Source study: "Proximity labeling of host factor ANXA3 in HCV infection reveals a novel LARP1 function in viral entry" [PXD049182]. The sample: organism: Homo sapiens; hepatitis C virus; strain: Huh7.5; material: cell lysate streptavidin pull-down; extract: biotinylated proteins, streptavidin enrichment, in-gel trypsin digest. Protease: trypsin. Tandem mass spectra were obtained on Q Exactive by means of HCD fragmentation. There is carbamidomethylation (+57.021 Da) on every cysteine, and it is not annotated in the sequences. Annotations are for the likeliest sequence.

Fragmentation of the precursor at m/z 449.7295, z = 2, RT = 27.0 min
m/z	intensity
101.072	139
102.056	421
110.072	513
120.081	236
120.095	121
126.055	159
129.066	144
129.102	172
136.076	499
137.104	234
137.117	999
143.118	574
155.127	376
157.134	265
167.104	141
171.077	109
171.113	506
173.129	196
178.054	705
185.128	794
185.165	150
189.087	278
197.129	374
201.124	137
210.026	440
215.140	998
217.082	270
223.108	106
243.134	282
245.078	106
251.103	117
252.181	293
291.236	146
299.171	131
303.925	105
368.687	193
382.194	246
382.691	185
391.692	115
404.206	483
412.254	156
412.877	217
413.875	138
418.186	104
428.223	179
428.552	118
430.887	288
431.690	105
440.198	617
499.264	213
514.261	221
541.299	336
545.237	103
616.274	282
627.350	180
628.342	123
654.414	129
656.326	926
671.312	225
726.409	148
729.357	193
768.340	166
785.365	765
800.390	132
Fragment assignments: Imm-E at 102.056, y1 at 185.128, a2 at 215.140, b2 at 243.134, y2 at 299.171, y3 at 412.254, y4 at 541.299, y5 at 656.326, y6-NH3 at 768.340, y6 at 785.365
Candidate: LEDELNR[Label:13C(6)15N(4)]
Estimated probability: 99%
Chemical formula: C30[13C]6H61N7[15N]4O15
Monoisotopic mass: 897.4431 Da
Error: +1.5 ppm
Intensity explained: 27%
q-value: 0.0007
Neutral mass: 897.444 Da